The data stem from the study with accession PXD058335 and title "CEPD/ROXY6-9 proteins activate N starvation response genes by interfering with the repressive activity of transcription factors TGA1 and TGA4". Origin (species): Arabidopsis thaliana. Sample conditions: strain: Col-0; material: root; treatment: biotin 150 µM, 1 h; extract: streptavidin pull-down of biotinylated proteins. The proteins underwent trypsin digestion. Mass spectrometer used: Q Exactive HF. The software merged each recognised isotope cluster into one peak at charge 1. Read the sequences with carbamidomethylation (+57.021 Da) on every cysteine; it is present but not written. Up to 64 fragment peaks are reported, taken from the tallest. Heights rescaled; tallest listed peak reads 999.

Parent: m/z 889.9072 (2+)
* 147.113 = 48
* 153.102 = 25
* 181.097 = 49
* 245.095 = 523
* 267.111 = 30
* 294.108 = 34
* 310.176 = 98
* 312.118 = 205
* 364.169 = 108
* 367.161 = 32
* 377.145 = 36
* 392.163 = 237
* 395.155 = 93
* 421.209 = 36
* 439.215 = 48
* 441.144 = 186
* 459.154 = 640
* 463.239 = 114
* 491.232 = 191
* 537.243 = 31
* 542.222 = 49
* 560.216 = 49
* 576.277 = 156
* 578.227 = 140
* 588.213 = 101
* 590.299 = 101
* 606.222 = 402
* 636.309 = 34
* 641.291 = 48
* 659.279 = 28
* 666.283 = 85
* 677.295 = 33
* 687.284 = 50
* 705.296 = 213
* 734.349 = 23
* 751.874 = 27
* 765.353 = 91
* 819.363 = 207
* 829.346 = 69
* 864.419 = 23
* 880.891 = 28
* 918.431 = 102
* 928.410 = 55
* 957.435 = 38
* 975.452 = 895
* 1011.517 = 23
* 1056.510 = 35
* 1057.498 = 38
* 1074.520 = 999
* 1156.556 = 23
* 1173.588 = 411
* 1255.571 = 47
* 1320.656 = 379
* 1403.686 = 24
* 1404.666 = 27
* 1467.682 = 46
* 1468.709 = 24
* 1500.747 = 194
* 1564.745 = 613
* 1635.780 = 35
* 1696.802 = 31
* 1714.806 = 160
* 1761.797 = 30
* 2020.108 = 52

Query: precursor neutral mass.
Take the m/z, subtract 1.00728, multiply what remains by 2, and you get 1777.800 Da.

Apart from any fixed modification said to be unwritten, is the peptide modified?
Yes. Modification list: formylation on the N-terminus and oxidation on M4.

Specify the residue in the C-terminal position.
Lysine (K).

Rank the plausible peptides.
* [Formyl]-DAPM[Oxidation]FVVGVNEHEYK	strong, 90%

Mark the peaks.
y9 1074.520
y8 975.452
b4 459.154
y13 1564.745
internal-PM[Oxidation] 245.095
y10 1173.588
b5 606.222
y11 1320.656
internal-PM[Oxidation]F 392.163
b6 705.296
y6 819.363
b3 312.118
y13-CH4SO 1500.747
internal-PM[Oxidation]FV 491.232
b4-H2O 441.144
y4 576.277
a5 578.227
y7 918.431
internal-PM[Oxidation]FVV 590.299
b5-H2O 588.213
y2 310.176
b4-CH4SO 395.155
b6-H2O 687.284
b5-CH4SO 542.222
y1 147.113
b6-CH4SO 641.291
y3 439.215
y12 1467.682
y9-NH3 1057.498
y8-H2O 957.435
y3-H2O 421.209
y14 1635.780
y9-H2O 1056.510
b3-H2O 294.108
a6 677.295
internal-EH 267.111
y12-CH4SO 1403.686
y10-NH3 1156.556
y12^2 734.349

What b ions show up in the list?
b3, b4, b5 and b6.

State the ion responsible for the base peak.
Peak at m/z 1074.520, assigned y9: the last 9 residues (VGVNEHEYK), charge 1+.